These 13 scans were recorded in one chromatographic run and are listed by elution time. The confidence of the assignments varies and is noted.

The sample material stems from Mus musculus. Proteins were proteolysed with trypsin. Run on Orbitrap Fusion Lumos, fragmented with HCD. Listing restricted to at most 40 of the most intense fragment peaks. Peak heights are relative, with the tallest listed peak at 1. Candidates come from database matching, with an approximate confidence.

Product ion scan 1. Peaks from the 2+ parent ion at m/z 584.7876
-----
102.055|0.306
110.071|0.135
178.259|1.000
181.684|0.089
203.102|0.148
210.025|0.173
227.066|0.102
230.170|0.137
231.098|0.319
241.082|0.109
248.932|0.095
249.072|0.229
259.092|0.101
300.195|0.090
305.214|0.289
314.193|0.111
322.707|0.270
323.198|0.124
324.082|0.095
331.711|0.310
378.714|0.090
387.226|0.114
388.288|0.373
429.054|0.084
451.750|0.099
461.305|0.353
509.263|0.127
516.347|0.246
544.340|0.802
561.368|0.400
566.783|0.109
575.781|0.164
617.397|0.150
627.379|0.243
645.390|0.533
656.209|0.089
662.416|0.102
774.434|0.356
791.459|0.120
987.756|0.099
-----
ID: QK(+304.21)TEEDD
Certainty: 95%
Close rivals: n/a
Elemental formula: C41[13C]7H78N10[15N]2O21
Observed mass: 1167.561 Da
Fragment annotation: 249.072 [y2], 561.368 [b2], 662.416 [b3], 791.459 [b4], 544.340 [b2-NH3], 645.390 [b3-NH3], 774.434 [b4-NH3], 387.226 [b4-H2O^2], 451.750 [b5-H2O^2], 509.263 [b6-H2O^2], 575.781 [precursor-H2O^2], 102.055 [immonium E], 305.214 [tag ion]

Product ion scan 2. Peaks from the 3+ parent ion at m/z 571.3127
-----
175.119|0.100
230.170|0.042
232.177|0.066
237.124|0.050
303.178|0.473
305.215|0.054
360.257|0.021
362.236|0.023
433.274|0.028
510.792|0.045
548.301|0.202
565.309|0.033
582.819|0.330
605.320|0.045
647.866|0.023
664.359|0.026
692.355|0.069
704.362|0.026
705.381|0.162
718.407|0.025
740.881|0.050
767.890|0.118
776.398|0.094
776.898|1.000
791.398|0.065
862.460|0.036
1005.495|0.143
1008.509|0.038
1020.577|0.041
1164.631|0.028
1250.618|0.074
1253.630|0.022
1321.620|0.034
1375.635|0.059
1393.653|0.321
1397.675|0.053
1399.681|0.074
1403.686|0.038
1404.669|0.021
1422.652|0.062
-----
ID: (+304.21)-GADGSP(+15.99)GK(+304.21)DGAR
Certainty: 75%
Close rivals: something unlisted (25%)
Observed mass: 1710.916 Da
Fragment annotation: 175.119 [y1], 303.178 [y3], 1020.577 [y7], 510.792 [y7^2], 1164.631 [y9], 582.819 [y9^2], 362.236 [b1], 433.274 [b2], 548.301 [b3], 605.320 [b4], 692.355 [b5], 647.866 [b8^2], 705.381 [b9^2], 664.359 [a5], 565.309 [precursor-H2O^3], 718.407 [internal P(+15.99)GK(+304.21)D], 305.215 [tag ion]

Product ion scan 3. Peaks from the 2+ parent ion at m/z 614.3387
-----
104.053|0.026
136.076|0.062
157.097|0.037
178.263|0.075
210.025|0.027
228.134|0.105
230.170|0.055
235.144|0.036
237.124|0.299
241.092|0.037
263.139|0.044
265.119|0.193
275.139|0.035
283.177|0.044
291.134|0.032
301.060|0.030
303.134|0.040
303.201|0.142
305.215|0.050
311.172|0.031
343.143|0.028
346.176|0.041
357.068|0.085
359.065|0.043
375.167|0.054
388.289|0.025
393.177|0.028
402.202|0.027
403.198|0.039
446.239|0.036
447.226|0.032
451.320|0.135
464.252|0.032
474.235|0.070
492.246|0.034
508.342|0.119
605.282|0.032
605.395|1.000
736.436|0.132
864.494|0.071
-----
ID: TYVGAMPGK(+304.21)
Certainty: 99%
Close rivals: n/a
Elemental formula: C49[13C]7H91N11[15N]2O15S
Species: Mus musculus
Observed mass: 1226.663 Da
Fragment annotation: 451.320 [y1], 508.342 [y2], 605.395 [y3], 736.436 [y4], 864.494 [y6], 265.119 [b2], 492.246 [b5], 346.176 [b3-H2O], 403.198 [b4-H2O], 474.235 [b5-H2O], 605.282 [b6-H2O], 237.124 [a2], 464.252 [a5], 157.097 [internal VG], 228.134 [internal VGA], 235.144 [internal YV-CO], 263.139 [internal YV], 104.053 [immonium M], 136.076 [immonium Y], 305.215 [tag ion]

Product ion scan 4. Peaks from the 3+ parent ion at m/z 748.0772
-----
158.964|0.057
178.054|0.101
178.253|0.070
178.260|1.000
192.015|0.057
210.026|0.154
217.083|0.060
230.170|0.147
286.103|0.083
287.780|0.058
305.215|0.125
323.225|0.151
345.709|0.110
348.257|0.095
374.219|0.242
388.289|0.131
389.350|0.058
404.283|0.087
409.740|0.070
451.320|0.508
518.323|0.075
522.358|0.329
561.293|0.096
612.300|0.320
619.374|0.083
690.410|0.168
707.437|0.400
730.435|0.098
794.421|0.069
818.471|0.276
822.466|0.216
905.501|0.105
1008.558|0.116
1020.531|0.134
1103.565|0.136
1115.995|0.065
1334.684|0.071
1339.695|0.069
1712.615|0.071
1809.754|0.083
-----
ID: (+304.21)-VNTAGASDTLSVN(+0.98)GQAK(+304.21)
Certainty: 90%
Close rivals: n/a
Elemental formula: C82[13C]14H162N22[15N]4O34
Species: Mus musculus
Observed mass: 2241.210 Da
Fragment annotation: 451.320 [y1], 522.358 [y2], 707.437 [y4], 822.466 [y5], 1008.558 [y7], 404.283 [b1], 518.323 [b2], 619.374 [b3], 690.410 [b4], 818.471 [b6], 905.501 [b7], 1020.531 [b8], 345.709 [y4-NH3^2], 1103.565 [b9-H2O], 217.083 [internal DT], 305.215 [tag ion]

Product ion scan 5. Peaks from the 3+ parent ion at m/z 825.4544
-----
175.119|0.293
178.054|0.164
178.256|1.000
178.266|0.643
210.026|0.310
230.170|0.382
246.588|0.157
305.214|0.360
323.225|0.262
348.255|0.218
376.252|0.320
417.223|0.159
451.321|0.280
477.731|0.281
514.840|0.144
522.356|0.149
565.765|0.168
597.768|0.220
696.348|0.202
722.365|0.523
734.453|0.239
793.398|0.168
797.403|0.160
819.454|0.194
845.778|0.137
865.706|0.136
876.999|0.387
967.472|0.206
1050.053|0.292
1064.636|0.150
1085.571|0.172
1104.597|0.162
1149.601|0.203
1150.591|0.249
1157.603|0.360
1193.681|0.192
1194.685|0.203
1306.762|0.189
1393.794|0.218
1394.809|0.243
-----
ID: (+304.21)-ASSGDASSLSIEETNK(+304.21)LR picked at isotope +1
Certainty: 99%
Close rivals: n/a
Elemental formula: C91[13C]14H179N25[15N]4O38
Species: Mus musculus
Observed mass: 2473.341 Da (M+1 peak)
Fragment annotation: 175.119 [y1], 1064.636 [y6], 1193.681 [y7], 1306.762 [y8], 1393.794 [y9], 376.252 [b1], 722.365 [b5], 793.398 [b6], 967.472 [b8], 348.255 [a1], 305.214 [tag ion], 1194.685 [y7+i], 1394.809 [y9+i]

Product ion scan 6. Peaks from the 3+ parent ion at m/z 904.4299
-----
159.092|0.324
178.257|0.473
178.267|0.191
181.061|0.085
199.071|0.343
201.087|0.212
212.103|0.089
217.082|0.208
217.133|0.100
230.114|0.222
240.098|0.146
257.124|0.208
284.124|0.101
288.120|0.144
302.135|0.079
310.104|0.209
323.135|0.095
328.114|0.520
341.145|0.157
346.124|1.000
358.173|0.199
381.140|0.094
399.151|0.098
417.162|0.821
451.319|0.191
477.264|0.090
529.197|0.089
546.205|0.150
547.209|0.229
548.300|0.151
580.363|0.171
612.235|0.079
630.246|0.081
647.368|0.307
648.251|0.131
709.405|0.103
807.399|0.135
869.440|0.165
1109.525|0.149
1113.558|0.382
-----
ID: (+304.21)-GDAVC(+57.02)TGSGWSSQPFC(+57.02)EEK(+304.21) picked at isotope +1
Certainty: 98%
Close rivals: n/a
Elemental formula: C103[13C]14H178N26[15N]4O39S2
Species: Mus musculus
Observed mass: 2710.268 Da (M+1 peak)
Fragment annotation: 451.319 [y1], 580.363 [y2], 709.405 [y3], 869.440 [y4], 1113.558 [y6], 477.264 [b2], 548.300 [b3], 647.368 [b4], 807.399 [b5], 1109.525 [b9], 159.092 [immonium W]

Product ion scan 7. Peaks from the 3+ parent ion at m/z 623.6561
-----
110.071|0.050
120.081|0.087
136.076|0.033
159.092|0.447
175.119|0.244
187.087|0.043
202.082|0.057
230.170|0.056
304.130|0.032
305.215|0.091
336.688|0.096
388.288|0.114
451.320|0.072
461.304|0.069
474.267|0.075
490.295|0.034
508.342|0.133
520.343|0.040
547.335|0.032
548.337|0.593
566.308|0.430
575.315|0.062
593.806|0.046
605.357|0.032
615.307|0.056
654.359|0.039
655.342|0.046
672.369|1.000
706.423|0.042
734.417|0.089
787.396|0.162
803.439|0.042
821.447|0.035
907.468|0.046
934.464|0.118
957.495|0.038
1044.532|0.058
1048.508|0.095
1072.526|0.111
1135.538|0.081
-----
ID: DK(+304.21)WSNFDPTGLER
Certainty: 99%
Close rivals: n/a
Elemental formula: C77[13C]7H126N20[15N]2O26
Species: Mus musculus
Observed mass: 1867.946 Da
Fragment annotation: 175.119 [y1], 474.267 [y4], 575.315 [y5], 672.369 [y6], 336.688 [y6^2], 787.396 [y7], 934.464 [y8], 1048.508 [y9], 1135.538 [y10], 548.337 [b2], 734.417 [b3], 821.447 [b4], 654.359 [y6-H2O], 655.342 [y6-NH3], 803.439 [b4-H2O], 520.343 [a2], 706.423 [a3], 202.082 [internal SN], 120.081 [immonium F], 159.092 [immonium W], 305.215 [tag ion]

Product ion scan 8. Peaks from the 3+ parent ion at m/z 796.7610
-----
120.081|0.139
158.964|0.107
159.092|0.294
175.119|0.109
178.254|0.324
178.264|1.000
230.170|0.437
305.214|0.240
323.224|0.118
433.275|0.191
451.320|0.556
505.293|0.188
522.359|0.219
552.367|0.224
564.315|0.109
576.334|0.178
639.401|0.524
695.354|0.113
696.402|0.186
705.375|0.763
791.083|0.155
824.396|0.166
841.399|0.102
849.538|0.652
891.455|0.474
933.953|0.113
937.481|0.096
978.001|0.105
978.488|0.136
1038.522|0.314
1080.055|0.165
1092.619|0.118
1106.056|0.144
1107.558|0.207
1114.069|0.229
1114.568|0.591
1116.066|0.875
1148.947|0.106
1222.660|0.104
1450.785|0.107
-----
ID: (+304.21)-QMMELSQEERDALAK(+304.21) picked at isotope +1
Certainty: 99%
Close rivals: n/a
Elemental formula: C88[13C]14H173N23[15N]4O33S2
Species: Mus musculus
Observed mass: 2387.261 Da (M+1 peak)
Fragment annotation: 451.320 [y1], 522.359 [y2], 1450.785 [y10], 978.001 [y14^2], 433.275 [b1], 564.315 [b2], 695.354 [b3], 824.396 [b4], 937.481 [b5], 841.399 [b11^2], 305.214 [tag ion]

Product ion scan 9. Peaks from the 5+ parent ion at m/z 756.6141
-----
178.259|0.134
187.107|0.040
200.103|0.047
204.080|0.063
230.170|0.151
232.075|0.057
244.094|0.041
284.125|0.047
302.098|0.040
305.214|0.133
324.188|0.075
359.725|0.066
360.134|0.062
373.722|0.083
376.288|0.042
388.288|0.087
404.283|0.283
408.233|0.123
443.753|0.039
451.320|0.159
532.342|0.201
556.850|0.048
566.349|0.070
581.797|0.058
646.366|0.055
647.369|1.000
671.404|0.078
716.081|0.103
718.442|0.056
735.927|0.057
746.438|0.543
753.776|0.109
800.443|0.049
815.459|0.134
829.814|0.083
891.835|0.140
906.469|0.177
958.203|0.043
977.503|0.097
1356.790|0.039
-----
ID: (+304.21)-VQDVC(+57.02)AQGEDILNK(+304.21)EETQNK(+304.21)DK(+304.21) picked at isotope +1
Certainty: 55%
Close rivals: (+304.21)-VQDVC(+57.02)AQGEDILN(+0.98)K(+304.21)EETQNK(+304.21)DK(+304.21) (40%)
Species: Mus musculus
Observed mass: 3778.034 Da (M+1 peak)
Fragment annotation, taking the likeliest candidate: 451.320 [y1], 566.349 [y2], 556.850 [y4^2], 671.404 [y6^2], 735.927 [y7^2], 800.443 [y8^2], 716.081 [y10^3], 753.776 [y11^3], 829.814 [y13^3], 891.835 [y15^3], 958.203 [y17^3], 404.283 [b1], 532.342 [b2], 647.369 [b3], 746.438 [b4], 906.469 [b5], 977.503 [b6], 376.288 [a1], 718.442 [a4], 200.103 [internal AQ], 204.080 [internal C(+57.02)A-CO], 232.075 [internal C(+57.02)A], 244.094 [internal QD], 302.098 [internal GED], 360.134 [internal C(+57.02)AQ], 305.214 [tag ion]

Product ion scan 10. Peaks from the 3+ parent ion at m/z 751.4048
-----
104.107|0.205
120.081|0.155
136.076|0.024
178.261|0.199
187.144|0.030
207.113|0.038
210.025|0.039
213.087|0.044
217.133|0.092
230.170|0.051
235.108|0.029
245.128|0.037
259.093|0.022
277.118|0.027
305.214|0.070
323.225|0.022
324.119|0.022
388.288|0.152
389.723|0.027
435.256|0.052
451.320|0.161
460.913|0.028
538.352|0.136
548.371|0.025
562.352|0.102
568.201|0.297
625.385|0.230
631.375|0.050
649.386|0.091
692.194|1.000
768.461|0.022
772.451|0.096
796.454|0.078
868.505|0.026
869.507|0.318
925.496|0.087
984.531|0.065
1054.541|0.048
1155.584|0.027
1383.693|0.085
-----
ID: K(+304.21)ESFEETLDPFSSK(+304.21)
Certainty: 90%
Close rivals: (+304.21)-KESFEETLDPFSSK(+304.21) (5%)
Elemental formula: C89[13C]14H160N18[15N]4O33
Species: Mus musculus
Observed mass: 2251.193 Da
Fragment annotation, taking the likeliest candidate: 451.320 [y1], 538.352 [y2], 625.385 [y3], 772.451 [y4], 869.507 [y5], 435.256 [y5^2], 984.531 [y6], 562.352 [b2], 649.386 [b3], 796.454 [b4], 925.496 [b5], 1054.541 [b6], 1155.584 [b7], 1383.693 [b9], 631.375 [b3-H2O], 389.723 [b4-H2O^2], 768.461 [a4], 207.113 [internal SF-CO], 213.087 [internal DP], 217.133 [internal PF-CO], 235.108 [internal SF], 245.128 [internal PF], 259.093 [internal EE], 277.118 [internal FE], 120.081 [immonium F], 305.214 [tag ion]

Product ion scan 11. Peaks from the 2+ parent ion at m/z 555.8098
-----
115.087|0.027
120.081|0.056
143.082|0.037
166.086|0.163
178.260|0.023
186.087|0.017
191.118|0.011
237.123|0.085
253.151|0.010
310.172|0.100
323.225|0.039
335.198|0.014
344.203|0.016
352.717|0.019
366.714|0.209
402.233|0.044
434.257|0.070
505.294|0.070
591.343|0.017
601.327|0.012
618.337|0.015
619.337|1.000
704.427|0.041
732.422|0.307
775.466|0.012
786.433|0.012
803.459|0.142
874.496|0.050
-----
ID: (+304.21)-EANLAAAF
Certainty: 99%
Close rivals: n/a
Elemental formula: C44[13C]7H80N10[15N]2O15
Species: Mus musculus
Observed mass: 1109.605 Da
Termini: one end was not made by the enzyme
Fragment annotation: 166.086 [y1], 237.123 [y2], 434.257 [b1], 505.294 [b2], 619.337 [b3], 732.422 [b4], 803.459 [b5], 874.496 [b6], 601.327 [b3-H2O], 786.433 [b5-NH3], 591.343 [a3], 704.427 [a4], 775.466 [a5], 115.087 [internal AA-CO], 143.082 [internal AA], 186.087 [internal AN], 120.081 [immonium F]

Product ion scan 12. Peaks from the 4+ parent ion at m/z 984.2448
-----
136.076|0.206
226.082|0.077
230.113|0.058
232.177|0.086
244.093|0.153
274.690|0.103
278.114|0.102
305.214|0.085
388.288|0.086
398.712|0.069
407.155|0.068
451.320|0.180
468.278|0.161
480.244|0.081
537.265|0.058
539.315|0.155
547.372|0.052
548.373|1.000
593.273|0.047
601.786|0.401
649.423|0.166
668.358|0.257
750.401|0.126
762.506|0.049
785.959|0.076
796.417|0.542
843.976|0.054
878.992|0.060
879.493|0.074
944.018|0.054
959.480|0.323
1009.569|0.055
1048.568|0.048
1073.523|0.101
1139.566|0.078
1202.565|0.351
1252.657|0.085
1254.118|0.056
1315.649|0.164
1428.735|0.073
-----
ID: (+304.21)-YAEQYNEILTQC(+57.02)C(+57.02)AEADK(+304.21)ESC(+57.02)LTPK(+304.21)
Certainty: 99%
Close rivals: n/a
Elemental formula: C150[13C]21H272N36[15N]6O56S3
Species: Mus musculus
Observed mass: 3932.950 Da
Termini: one end was not made by the enzyme
Fragment annotation: 451.320 [y1], 548.373 [y2], 274.690 [y2^2], 649.423 [y3], 762.506 [y4], 1009.569 [y6], 785.959 [y8^2], 878.992 [y10^2], 468.278 [b1], 539.315 [b2], 668.358 [b3], 796.417 [b4], 959.480 [b5], 1073.523 [b6], 1202.565 [b7], 1315.649 [b8], 1428.735 [b9], 226.082 [internal NE-H2O], 230.113 [internal TQ], 244.093 [internal NE], 278.114 [internal YN], 407.155 [internal YNE], 136.076 [immonium Y], 305.214 [tag ion], 879.493 [y10^2+i]

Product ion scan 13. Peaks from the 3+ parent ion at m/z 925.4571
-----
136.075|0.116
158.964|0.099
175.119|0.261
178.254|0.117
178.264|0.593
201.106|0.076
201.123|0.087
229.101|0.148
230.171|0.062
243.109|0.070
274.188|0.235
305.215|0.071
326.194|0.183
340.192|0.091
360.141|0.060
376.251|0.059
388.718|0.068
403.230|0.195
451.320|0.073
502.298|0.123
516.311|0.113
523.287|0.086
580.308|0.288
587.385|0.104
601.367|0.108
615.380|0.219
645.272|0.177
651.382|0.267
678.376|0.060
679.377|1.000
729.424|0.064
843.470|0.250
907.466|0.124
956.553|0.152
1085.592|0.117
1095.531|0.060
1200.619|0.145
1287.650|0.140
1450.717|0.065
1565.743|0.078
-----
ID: (+304.21)-AM(+15.99)GVPMMGLDYSDEINQVVEVR picked at isotope +1
Certainty: 99%
Close rivals: n/a
Elemental formula: C112[13C]7H194N28[15N]2O39S3
Species: Mus musculus
Observed mass: 2773.349 Da (M+1 peak)
Fragment annotation: 175.119 [y1], 274.188 [y2], 403.230 [y3], 502.298 [y4], 601.367 [y5], 729.424 [y6], 843.470 [y7], 956.553 [y8], 1085.592 [y9], 1200.619 [y10], 1287.650 [y11], 1450.717 [y12], 1565.743 [y13], 376.251 [b1], 523.287 [b2], 580.308 [b3], 679.377 [b4], 907.466 [b6], 1095.531 [b8], 516.311 [b3-CH4SO], 615.380 [b4-CH4SO], 651.382 [a4], 201.106 [internal PM-CO], 229.101 [internal PM], 243.109 [internal NQ], 360.141 [internal PMM], 645.272 [internal PMMGLD], 136.075 [immonium Y], 305.215 [tag ion]